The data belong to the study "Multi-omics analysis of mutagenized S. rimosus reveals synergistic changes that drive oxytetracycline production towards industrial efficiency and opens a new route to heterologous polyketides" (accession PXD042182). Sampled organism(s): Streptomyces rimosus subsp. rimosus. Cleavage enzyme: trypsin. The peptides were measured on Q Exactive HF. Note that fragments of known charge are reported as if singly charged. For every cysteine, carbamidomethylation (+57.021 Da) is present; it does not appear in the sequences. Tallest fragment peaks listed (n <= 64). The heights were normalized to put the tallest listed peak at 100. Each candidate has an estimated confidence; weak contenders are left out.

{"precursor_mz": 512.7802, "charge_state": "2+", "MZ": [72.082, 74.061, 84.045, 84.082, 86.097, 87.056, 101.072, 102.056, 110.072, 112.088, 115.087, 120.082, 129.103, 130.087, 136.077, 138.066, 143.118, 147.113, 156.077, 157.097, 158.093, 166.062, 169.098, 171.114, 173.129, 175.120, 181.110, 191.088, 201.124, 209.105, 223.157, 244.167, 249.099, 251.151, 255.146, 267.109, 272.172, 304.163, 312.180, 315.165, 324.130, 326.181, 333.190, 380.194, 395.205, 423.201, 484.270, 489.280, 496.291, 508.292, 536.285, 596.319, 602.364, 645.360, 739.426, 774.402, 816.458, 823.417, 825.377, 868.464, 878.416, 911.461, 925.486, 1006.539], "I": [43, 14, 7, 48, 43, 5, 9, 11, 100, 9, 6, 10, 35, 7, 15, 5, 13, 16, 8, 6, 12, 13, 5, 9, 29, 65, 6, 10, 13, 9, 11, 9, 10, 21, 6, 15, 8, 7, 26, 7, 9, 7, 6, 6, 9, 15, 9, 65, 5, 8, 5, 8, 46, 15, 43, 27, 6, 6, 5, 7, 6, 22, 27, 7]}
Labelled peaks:
175.120 → y1 +R
333.190 → y3 +AS
489.280 → y5 +GV
602.364 → y6 +L
739.426 → y7 +H
868.464 → y8 +E
925.486 → y9 +G
157.097 → b2 +VG
423.201 → b4 +EH
536.285 → b5 +L
158.093 → y1-NH3
129.103 → a2
395.205 → a4
508.292 → a5
143.118 → LG-CO internal
171.114 → LG internal
223.157 → HL-CO internal
249.099 → EH-H2O internal
251.151 → HL internal
267.109 → EH internal
315.165 → GVAS internal
324.130 → GEH internal
380.194 → EHL internal
72.082 → imm(V)
84.045 → imm(E-H2O)
86.097 → imm(L/I)
102.056 → imm(E)
110.072 → imm(H)
112.088 → imm(R-NH3)
Putative peptide: VGEHLGVASR
ID confidence: very strong, 99%
Formula: C43H73N15O14 | Precursor mass error: -0.3 ppm | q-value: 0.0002 | From protein: Roadblock/LC7 domain protein (SRIMR7_04630, A0ABY3YV92) | Residues: 118-127 | Organism: Streptomyces rimosus | Order not fixed by the main ion series: G6-V7, A8-S9